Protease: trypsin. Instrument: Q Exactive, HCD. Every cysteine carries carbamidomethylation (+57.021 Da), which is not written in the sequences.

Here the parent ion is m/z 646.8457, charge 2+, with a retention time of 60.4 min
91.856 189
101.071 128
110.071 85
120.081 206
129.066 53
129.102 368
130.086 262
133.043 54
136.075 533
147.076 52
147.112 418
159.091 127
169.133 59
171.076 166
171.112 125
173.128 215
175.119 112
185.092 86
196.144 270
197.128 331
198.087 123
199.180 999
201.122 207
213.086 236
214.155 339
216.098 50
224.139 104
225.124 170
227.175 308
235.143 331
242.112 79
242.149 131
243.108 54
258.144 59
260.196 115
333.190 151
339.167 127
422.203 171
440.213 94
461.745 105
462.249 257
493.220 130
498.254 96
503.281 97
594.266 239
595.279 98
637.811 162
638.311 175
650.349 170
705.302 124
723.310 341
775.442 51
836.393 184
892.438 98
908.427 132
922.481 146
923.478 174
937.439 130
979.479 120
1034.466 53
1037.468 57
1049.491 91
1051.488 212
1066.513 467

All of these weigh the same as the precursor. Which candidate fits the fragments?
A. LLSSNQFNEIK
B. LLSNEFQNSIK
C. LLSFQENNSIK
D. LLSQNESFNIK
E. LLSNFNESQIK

It's A: LLSSNQFNEIK. A count of matched b and y ions gives 7 for A, 5 for B, 5 for C, 5 for D and 5 for E.

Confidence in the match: 0.99
Peak assignments:
101.07  immonium Q
120.08  immonium F
129.10  y_1-H2O
130.09  y_1-NH3
147.11  y_1
199.18  a_2
227.18  b_2
260.20  y_2
498.25  b_5-NH3
503.28  y_4
650.35  y_5
979.48  y_8
1049.49  y_9-NH3
1066.51  y_9